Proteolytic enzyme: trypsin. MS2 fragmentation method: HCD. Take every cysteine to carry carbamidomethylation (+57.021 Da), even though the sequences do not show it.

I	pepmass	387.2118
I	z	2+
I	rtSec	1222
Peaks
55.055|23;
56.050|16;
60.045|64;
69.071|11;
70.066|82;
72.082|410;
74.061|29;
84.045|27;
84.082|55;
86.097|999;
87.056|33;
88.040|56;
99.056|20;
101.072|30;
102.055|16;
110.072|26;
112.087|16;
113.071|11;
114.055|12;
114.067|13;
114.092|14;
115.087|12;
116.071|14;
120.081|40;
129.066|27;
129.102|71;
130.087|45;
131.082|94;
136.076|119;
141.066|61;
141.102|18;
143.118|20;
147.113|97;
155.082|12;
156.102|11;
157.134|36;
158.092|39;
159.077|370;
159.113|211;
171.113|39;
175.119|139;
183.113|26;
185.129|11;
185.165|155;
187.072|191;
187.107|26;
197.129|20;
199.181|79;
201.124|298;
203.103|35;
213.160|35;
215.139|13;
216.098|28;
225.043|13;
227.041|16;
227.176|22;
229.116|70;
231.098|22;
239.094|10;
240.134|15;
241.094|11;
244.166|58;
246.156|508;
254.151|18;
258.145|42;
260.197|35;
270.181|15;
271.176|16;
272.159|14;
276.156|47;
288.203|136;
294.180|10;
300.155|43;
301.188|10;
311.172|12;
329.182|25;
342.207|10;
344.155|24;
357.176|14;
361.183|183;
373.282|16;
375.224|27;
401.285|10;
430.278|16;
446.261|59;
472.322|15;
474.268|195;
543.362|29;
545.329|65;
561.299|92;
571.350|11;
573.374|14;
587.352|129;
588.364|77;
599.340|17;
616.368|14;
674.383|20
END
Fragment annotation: 175.119 (y1 +R), 246.156 (y2 +A), 361.183 (y3 +D), 474.268 (y4 +I), 587.352 (y5 +L), 294.180 (y5(2+)), 187.072 (b2 +DA), 300.155 (b3 +L), 158.092 (y1-NH3), 344.155 (y3-NH3), 88.040 (a1), 159.077 (a2), 272.159 (a3), 157.134 (int AL-CO), 185.129 (int AL), 199.181 (int LI-CO), 227.176 (int LI), 86.097 (imm. L/I), 112.087 (imm. R-NH3)
Plausible peptides:
1. DALIDAR | 0.95
Mods: none | Formula: C32H56N10O12 | Calculated mass: 772.4079 Da | Precursor error: +1.5 ppm | Cleavages seen: 5 of 6 | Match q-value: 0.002 | Observed mass: 772.409 Da